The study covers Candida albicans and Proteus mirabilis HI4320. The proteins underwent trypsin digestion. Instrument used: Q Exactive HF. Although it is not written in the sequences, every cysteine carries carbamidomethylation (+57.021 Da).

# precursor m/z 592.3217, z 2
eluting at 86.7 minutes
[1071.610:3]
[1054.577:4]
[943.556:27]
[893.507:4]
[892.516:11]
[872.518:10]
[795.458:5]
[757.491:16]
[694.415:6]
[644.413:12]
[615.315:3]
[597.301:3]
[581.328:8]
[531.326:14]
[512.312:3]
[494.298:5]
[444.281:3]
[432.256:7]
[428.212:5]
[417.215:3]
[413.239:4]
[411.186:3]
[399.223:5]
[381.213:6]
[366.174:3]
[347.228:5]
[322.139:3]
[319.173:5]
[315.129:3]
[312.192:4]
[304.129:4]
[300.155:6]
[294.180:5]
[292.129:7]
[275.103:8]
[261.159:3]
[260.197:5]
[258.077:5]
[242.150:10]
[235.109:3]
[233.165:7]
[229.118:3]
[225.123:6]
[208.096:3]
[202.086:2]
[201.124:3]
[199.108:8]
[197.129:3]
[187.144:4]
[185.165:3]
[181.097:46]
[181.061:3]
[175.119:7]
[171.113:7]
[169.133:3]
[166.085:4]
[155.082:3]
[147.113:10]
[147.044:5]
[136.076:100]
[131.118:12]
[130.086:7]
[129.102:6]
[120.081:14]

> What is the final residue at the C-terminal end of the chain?
That is lysine (K).

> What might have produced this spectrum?
1) YQPTISFSIK 0.99

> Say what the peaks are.
imm F (120.081), y1-H2O (129.102), y1-NH3 (130.086), imm Y (136.076), y1 (147.113), y2 (260.197), b2-NH3 (275.103), b2 (292.129), internal PTI-H2O (294.180), internal SFS-H2O (304.129), internal PTI (312.192), internal SFS (322.139), y3 (347.228), internal PTIS (399.223), y4 (494.298), y5 (581.328), y6 (694.415), y7 (795.458), y8 (892.516)
Likely co-fragmented peptide: IQADLIVIGSR, 2+, precursor 592.85. Ions: y1 (175.119), b2 (242.150), y3 (319.173), b4 (428.212), y4 (432.256), y5 (531.326), y6 (644.413), y7 (757.491), y8 (872.518), y9 (943.556), y10 (1071.610)